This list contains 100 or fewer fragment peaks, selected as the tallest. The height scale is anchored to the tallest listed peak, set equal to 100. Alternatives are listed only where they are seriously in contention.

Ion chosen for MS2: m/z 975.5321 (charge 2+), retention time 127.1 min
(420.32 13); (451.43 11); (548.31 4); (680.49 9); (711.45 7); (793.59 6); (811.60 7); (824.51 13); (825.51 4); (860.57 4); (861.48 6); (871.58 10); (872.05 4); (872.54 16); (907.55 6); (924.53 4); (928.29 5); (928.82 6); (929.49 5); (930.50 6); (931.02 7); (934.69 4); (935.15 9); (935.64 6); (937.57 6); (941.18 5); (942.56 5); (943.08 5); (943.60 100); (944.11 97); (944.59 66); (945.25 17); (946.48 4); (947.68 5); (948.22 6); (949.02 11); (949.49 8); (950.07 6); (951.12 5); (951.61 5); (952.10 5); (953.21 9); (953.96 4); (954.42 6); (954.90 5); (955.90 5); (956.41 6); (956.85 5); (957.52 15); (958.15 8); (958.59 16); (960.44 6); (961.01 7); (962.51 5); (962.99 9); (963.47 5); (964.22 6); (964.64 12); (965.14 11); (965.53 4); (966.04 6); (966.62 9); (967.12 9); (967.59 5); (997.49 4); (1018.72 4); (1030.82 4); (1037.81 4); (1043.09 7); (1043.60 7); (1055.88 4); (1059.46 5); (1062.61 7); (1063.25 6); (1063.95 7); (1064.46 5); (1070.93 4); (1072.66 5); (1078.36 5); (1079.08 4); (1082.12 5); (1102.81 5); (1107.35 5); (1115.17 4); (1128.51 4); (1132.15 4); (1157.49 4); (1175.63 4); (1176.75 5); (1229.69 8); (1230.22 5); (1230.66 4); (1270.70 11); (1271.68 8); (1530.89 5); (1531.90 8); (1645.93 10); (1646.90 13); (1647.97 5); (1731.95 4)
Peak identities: b1 at 420.32 | y1 at 451.43 | b2 at 548.31 | y3 at 680.49 | b3 at 711.45 | y4 at 793.59 | b4 at 824.51 | b4 13C at 825.51 | a5 at 943.60 | precursor-H2O^2+ at 966.62 | b7 at 1270.70 | b7 13C at 1271.68 | y9 at 1530.89
Rank 1: (+304.21)-DQYLM(+15.99)WLTQK(+304.21) - very likely
PTMs: an iTRAQ 8-plex tag on the N-terminus, oxidation on M5 and an iTRAQ 8-plex tag on K10; Chemical formula: C75[13C]14H140N20[15N]2O24S; Precursor mass error: -2.3 ppm; Share of listed intensity explained: 22%; Backbone bonds with an ion: 7 of 9; Residues whose order the peaks leave open: M5-W6, T8-Q9

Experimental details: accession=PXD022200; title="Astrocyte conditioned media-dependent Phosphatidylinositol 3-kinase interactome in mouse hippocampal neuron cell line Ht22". Sample organism: Mus musculus. Recorded for this sample: strain: Ht22; material: cells; extract: PI3K p85 immunoprecipitate; mixed channels: astrocyte conditioned media x3, cell-free media x3, blocking-peptide negative control. Proteolysis: trypsin. MS2 spectra: CID, acquired on Orbitrap Fusion. The fragment scans are low resolution (about ±0.5 m/z).